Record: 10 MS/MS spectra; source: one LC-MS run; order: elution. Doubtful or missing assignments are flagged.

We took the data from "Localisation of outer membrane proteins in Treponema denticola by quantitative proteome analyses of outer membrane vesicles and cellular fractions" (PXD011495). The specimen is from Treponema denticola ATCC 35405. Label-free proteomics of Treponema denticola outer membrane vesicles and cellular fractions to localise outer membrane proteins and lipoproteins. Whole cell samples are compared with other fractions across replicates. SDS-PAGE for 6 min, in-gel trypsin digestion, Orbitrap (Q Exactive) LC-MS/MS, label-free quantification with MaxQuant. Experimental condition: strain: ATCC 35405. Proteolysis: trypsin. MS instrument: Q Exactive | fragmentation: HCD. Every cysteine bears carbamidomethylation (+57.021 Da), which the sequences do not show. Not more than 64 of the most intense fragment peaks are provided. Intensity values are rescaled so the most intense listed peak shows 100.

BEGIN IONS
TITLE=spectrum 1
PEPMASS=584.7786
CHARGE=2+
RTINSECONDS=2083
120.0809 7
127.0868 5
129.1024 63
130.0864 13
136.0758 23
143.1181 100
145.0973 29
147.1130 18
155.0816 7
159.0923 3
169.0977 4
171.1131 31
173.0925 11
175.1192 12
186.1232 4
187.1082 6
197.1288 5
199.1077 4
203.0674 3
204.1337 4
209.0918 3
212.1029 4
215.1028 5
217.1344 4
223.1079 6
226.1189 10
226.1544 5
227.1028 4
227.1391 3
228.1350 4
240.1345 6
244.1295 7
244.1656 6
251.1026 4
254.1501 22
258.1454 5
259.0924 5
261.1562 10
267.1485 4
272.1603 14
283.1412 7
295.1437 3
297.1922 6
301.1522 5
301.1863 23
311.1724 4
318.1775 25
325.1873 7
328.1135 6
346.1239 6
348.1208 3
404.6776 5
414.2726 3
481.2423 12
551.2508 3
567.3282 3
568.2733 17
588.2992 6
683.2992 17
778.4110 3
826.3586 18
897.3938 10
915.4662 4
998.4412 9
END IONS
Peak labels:
129.1024: y1-H2O
130.0864: y1-NH3
136.0758: imm. Y
143.1181: a2
145.0973: internal-TA-CO
147.1130: y1
155.0816: internal-TA-H2O
171.1131: b2
173.0925: internal-TA
187.1082: internal-AE[+14.0157]-CO
203.0674: internal-DS
215.1028: internal-AE[+14.0157]
223.1079: internal-SY-CO
244.1295: y2-NH3
244.1656: a3
251.1026: internal-SY
254.1501: b3-H2O
259.0924: internal-E[+14.0157]D
261.1562: y2
272.1603: b3
301.1522: y3-NH3
318.1775: y3
325.1873: b4-H2O
328.1135: internal-E[+14.0157]DS-H2O
346.1239: internal-E[+14.0157]DS
404.6776: y7-H2O²⁺
481.2423: y4
551.2508: y5-NH3
568.2733: y5
683.2992: y6
826.3586: y7
897.3938: y8
998.4412: y9
Candidates, best first: {"GITAE[+14.0157]DSYGNK": 0.90}
Mass error: +1.6 ppm
Share of listed intensity explained: 76%
Protein's organism: Treponema denticola

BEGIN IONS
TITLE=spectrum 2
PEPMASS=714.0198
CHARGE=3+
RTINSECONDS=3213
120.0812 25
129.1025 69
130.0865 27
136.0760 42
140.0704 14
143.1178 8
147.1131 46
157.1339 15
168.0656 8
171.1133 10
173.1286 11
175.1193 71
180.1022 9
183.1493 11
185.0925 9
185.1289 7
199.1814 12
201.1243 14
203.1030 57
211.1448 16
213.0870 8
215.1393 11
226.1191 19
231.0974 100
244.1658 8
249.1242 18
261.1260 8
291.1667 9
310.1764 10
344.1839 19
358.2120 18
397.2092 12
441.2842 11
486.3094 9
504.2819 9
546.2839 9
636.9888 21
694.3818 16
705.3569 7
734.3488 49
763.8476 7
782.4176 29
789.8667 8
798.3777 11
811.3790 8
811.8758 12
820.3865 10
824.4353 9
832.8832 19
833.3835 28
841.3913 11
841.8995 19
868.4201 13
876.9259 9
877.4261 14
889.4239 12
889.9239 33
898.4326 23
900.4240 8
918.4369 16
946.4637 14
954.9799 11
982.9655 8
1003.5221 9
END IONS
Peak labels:
136.0760: imm. Y
175.1193: y1
203.1030: a2
213.0870: b2-H2O
231.0974: b2
344.1839: b3
546.2839: y4
832.8832: y13-NH3²⁺
833.3835: y13-NH3²⁺+i
841.3913: y13²⁺
841.8995: y13²⁺+i
889.4239: y14-NH3²⁺
889.9239: y14-NH3²⁺+i
Candidates, best first: {"TEILSGEEERYREELER isolated at M+2": 0.70}

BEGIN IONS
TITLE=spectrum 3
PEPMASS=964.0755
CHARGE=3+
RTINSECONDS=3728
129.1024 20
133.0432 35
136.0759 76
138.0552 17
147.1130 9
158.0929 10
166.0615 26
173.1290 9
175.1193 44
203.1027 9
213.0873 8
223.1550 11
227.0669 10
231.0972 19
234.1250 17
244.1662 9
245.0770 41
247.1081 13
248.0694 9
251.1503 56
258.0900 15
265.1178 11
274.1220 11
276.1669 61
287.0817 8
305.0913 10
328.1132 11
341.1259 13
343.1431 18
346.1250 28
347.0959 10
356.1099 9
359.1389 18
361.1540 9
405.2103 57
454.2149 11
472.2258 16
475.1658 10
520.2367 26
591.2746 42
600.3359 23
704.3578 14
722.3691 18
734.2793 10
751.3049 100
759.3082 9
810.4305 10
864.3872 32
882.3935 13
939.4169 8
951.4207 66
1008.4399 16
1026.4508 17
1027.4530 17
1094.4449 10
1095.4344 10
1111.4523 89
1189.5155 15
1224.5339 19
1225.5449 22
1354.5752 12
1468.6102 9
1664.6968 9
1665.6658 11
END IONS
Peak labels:
133.0432: imm. C(cam)
136.0759: imm. Y
158.0929: y1-NH3
175.1193: y1
203.1027: internal-TE-CO
213.0873: internal-TE-H2O
223.1550: a2
227.0669: internal-ED-H2O
231.0972: internal-TE
245.0770: internal-ED
247.1081: internal-YT-H2O
248.0694: internal-CS
251.1503: b2
258.0900: internal-PC
265.1178: internal-YT
274.1220: internal-IC
276.1669: y2
287.0817: internal-CGS-H2O
305.0913: internal-CGS
328.1132: internal-TED-H2O
341.1259: internal-PCT-H2O
343.1431: internal-ICS-H2O
346.1250: internal-TED
359.1389: internal-PCT
361.1540: internal-ICS
405.2103: y3
472.2258: internal-PCTI
475.1658: internal-TEDE
520.2367: y4
591.2746: y5
704.3578: b6-H2O
722.3691: b6
734.2793: y6-NH3
751.3049: y6
864.3872: y7
882.3935: b7
939.4169: b8
951.4207: y8
1008.4399: b9-H2O
1026.4508: b9
1027.4530: b9+i
1111.4523: y9
1189.5155: b10
1224.5339: y10
1225.5449: y10+i
1468.6102: y12
Candidates, best first: {"IHPCTICGSYTEDEICSICADETR isolated at M+3": 0.99}
Share of listed intensity explained: 84%
Protein's organism: Treponema denticola

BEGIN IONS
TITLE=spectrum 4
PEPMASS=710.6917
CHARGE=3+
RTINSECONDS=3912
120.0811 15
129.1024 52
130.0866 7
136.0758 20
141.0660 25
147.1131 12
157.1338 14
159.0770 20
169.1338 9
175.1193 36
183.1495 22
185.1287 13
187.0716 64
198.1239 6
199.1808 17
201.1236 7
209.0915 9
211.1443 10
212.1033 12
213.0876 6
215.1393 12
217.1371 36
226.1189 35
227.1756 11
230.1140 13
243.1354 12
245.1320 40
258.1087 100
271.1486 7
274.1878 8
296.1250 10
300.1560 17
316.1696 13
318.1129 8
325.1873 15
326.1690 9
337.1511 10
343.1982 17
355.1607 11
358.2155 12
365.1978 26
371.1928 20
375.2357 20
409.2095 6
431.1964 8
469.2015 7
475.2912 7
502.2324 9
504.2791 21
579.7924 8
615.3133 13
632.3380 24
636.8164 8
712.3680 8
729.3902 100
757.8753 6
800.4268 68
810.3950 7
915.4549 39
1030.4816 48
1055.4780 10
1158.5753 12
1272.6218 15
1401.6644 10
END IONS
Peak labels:
157.1338: internal-AL-CO
159.0770: a2
175.1193: y1
185.1287: internal-AL
187.0716: b2
198.1239: internal-PQ-CO
199.1808: internal-LL-CO
201.1236: internal-TV
215.1393: internal-LE-CO
217.1371: internal-LM-CO
226.1189: internal-PQ
227.1756: internal-LL
230.1140: a3
243.1354: internal-LE
245.1320: internal-LM
258.1087: b3
274.1878: y2
300.1560: internal-DAL
316.1696: internal-ALM
337.1511: internal-PQE-H2O
343.1982: a4
355.1607: internal-PQE
358.2155: internal-LML
365.1978: y6²⁺
371.1928: b4
375.2357: y3
431.1964: internal-DALM
502.2324: b5
504.2791: y4
579.7924: y10²⁺
615.3133: b6
632.3380: y5
636.8164: y11²⁺
712.3680: y6-NH3
729.3902: y6
757.8753: y13²⁺
800.4268: y7
915.4549: y8
1030.4816: y9
1158.5753: y10
1272.6218: y11
1401.6644: y12
Candidates, best first: {"ADALMLLENKDDAPQETVR isolated at M+1": 0.99}
Share of listed intensity explained: 78%
Protein's organism: Treponema denticola

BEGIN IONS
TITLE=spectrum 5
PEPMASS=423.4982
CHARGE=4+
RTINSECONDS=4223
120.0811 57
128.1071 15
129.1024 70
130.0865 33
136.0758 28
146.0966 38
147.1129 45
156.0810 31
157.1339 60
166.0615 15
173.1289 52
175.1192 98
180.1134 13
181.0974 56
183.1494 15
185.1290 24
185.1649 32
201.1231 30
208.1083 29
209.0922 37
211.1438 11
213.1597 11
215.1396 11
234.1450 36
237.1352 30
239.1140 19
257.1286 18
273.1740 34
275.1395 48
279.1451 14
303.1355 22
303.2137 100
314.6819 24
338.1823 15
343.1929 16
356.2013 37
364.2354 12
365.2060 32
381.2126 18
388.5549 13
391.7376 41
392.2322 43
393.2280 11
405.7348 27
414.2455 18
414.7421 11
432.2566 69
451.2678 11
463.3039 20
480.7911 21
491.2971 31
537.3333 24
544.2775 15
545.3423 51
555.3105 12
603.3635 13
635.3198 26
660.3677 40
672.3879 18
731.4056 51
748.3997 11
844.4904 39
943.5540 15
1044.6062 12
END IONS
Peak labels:
175.1192: y1
208.1083: b2-H2O
209.0922: b2-NH3
273.1740: y4²⁺
279.1451: b3-H2O
303.2137: y2
314.6819: b6-H2O²⁺
338.1823: internal-VHT
365.2060: b7-H2O²⁺
392.2322: b4-H2O
414.2455: y3-H2O
414.7421: b8-H2O²⁺
432.2566: y3
451.2678: internal-IVHT
491.2971: b5-H2O
545.3423: y4
660.3677: y5
731.4056: y6
844.4904: y7
943.5540: y8
1044.6062: y9
Candidates, best first: {"QPAIVHTVLADLEKR isolated at M+1": 0.99}
Share of listed intensity explained: 40%
Protein's organism: Treponema denticola

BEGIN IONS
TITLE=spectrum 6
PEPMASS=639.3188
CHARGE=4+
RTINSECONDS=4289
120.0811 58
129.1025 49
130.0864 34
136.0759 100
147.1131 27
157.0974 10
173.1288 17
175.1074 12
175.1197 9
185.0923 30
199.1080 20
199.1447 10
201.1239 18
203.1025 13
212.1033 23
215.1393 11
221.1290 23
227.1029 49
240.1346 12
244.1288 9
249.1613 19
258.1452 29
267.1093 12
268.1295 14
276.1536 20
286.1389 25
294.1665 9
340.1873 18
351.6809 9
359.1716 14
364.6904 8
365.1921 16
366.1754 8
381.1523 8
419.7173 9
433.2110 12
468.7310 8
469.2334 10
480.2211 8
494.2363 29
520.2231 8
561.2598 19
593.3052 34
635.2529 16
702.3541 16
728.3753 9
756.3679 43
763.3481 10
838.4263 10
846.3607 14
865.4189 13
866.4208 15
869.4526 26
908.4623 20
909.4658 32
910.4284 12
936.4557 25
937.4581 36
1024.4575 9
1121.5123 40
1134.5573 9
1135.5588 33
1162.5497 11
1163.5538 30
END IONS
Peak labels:
120.0811: imm. F
129.1025: y1-H2O
130.0864: y1-NH3
136.0759: imm. Y
147.1131: y1
175.1074: internal-TT-CO
185.0923: internal-TT-H2O
203.1025: internal-TT
212.1033: internal-PN
215.1393: internal-IT
244.1288: internal-KD
258.1452: y2-H2O
267.1093: internal-HE
276.1536: y2
359.1716: internal-FPN
365.1921: b3
366.1754: internal-HEV
381.1523: internal-NHE
480.2211: internal-NHEV
494.2363: b4
520.2231: y4
561.2598: y9²⁺
593.3052: b5
635.2529: y5
728.3753: a6
756.3679: b6
763.3481: y6
869.4526: b7
1024.4575: y8
1121.5123: y9
Candidates, best first: {"LNHEVYIITTTFPNFKDEDEK isolated at M+1": 0.99}
Share of listed intensity explained: 55%
Protein's organism: Treponema denticola

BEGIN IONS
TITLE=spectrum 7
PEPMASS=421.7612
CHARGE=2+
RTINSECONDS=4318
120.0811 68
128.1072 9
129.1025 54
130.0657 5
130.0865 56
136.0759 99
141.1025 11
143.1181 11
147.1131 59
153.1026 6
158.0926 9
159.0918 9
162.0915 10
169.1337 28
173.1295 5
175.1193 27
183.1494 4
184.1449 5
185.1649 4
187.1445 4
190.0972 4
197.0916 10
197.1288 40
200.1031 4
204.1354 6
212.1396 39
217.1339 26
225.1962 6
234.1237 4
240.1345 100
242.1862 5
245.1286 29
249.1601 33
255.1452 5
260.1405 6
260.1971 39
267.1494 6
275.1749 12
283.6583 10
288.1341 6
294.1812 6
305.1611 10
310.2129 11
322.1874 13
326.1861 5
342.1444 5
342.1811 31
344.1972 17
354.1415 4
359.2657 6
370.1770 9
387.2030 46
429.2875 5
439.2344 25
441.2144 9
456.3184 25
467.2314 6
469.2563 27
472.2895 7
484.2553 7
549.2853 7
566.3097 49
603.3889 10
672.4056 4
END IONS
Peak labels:
120.0811: imm. F
129.1025: y1-H2O
130.0865: y1-NH3
147.1131: y1
212.1396: a2
240.1345: b2
242.1862: y2-H2O
260.1971: y2
310.2129: internal-PVI
344.1972: internal-FPV
359.2657: y3
370.1770: b3-NH3
387.2030: b3
456.3184: y4
467.2314: b4-NH3
484.2553: b4
603.3889: y5
Candidates, best first: {"[+26.0157]-VNFPVIK": 0.90}
Mass error: +2.0 ppm
Share of listed intensity explained: 46%
Protein's organism: Treponema denticola

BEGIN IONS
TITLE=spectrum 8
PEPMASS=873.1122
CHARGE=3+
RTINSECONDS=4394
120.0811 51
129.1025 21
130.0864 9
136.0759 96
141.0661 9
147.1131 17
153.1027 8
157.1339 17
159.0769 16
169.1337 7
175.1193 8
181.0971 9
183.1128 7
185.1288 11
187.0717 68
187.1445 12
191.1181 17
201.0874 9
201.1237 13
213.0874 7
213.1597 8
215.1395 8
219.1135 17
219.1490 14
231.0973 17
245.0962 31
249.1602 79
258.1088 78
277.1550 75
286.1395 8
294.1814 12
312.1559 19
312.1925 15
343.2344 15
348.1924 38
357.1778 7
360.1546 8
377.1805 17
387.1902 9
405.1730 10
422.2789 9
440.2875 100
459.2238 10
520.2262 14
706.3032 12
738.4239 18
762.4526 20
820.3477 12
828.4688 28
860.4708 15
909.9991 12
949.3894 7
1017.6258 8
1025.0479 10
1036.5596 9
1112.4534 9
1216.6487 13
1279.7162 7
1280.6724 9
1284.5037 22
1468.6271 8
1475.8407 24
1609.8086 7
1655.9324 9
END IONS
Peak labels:
120.0811: imm. F
129.1025: y1-H2O
130.0864: y1-NH3
136.0759: imm. Y
147.1131: y1
159.0769: a2
183.1128: internal-VT-H2O
187.0717: b2
191.1181: internal-AF-CO
201.0874: internal-EA
201.1237: internal-VT
213.0874: internal-TE-H2O
219.1135: internal-AF
231.0973: internal-TE
245.0962: internal-PM[+15.9949]
258.1088: b3
294.1814: internal-VPP
343.2344: y3
348.1924: internal-FVT
377.1805: a4
405.1730: b4
422.2789: y4-H2O
440.2875: y4
459.2238: internal-PVFD
738.4239: y13²⁺
762.4526: y7
828.4688: y15-CH4SO²⁺
860.4708: y15²⁺
1017.6258: y9
1279.7162: y11
1475.8407: y13
1655.9324: y15-CH4SO
Candidates, best first: {"GEAFVTEYPM[+15.9949]PVFDRVPPQPPVK isolated at M+1": 0.98}
Share of listed intensity explained: 63%
Protein's organism: Treponema denticola

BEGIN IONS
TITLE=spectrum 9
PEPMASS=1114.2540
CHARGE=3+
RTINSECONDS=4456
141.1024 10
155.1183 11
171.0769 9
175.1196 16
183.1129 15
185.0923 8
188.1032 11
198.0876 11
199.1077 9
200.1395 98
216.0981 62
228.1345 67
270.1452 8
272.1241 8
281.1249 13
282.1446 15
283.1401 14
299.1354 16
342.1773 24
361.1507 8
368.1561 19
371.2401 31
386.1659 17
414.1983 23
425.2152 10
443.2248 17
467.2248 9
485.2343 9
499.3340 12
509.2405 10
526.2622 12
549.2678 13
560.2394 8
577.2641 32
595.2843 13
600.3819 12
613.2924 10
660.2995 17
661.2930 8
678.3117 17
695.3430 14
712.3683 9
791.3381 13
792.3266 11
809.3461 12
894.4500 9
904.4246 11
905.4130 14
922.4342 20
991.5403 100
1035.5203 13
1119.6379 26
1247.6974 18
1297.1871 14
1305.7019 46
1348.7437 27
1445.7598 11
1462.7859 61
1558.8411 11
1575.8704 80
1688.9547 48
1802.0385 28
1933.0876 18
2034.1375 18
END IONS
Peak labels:
175.1196: y1
188.1032: internal-NT-CO
198.0876: internal-NT-H2O
199.1077: internal-PT
200.1395: a2
216.0981: internal-NT
228.1345: b2
342.1773: b3
371.2401: y3
414.1983: internal-PTTN
425.2152: b4-H2O
443.2248: b4
499.3340: y4
509.2405: internal-YTML
526.2622: b5-H2O
577.2641: internal-PTTNY
600.3819: y5
613.2924: b6-H2O
678.3117: internal-PTTNYT
712.3683: b7-H2O
991.5403: y8
1119.6379: y9
1247.6974: y10
1297.1871: y22-NH3²⁺
1305.7019: y22²⁺
1348.7437: y11
1445.7598: y12-NH3
1462.7859: y12
1558.8411: y13-NH3
1575.8704: y13
1688.9547: y14
1802.0385: y15
1933.0876: y16
2034.1375: y17
Candidates, best first: {"NINTTSVPTTNYTMLIINTQKPYMTKPVR isolated at M+1": 0.99}
Share of listed intensity explained: 73%
Protein's organism: Treponema denticola

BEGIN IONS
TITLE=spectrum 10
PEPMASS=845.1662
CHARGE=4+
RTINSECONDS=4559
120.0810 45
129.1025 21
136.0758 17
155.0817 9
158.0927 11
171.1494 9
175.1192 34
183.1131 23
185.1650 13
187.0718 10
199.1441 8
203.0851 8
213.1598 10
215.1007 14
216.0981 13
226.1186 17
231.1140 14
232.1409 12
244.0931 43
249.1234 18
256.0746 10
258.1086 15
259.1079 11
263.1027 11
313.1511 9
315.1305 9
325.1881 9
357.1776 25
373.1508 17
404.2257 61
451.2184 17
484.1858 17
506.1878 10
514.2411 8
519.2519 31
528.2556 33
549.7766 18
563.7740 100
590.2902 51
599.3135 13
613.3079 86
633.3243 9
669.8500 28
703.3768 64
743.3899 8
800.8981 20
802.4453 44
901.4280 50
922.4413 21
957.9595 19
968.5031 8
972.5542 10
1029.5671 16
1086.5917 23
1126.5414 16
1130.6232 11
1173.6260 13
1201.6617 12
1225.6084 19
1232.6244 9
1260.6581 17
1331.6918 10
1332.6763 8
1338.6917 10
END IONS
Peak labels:
120.0810: imm. F
155.0817: internal-PG
158.0927: y1-NH3
171.1494: a2
175.1192: y1
185.1650: internal-VI-CO
187.0718: internal-DA
199.1441: b2
203.0851: internal-AM
213.1598: internal-VI
226.1186: internal-PGA
232.1409: y2
244.0931: internal-DAG
263.1027: internal-FD
315.1305: internal-AGDA
325.1881: internal-PGAV
404.2257: y4
451.2184: b9²⁺
519.2519: y5
528.2556: b11²⁺
563.7740: b12²⁺
590.2902: y6
613.3079: b13²⁺
669.8500: b14²⁺
703.3768: y7
743.3899: b15²⁺
800.8981: b16²⁺
802.4453: y8
901.4280: b9
922.4413: b19²⁺
957.9595: b20²⁺
972.5542: y10
1029.5671: y11
1086.5917: y12
1126.5414: b12
1173.6260: y13
1225.6084: b13
1260.6581: y14
1331.6918: y15
1338.6917: b14
Candidates, best first: {"VVAHQHGGDPGAVIFDAGDAMASSGGGLVLADTAGR isolated at M+1": 0.99}
Share of listed intensity explained: 76%
Protein's organism: Treponema denticola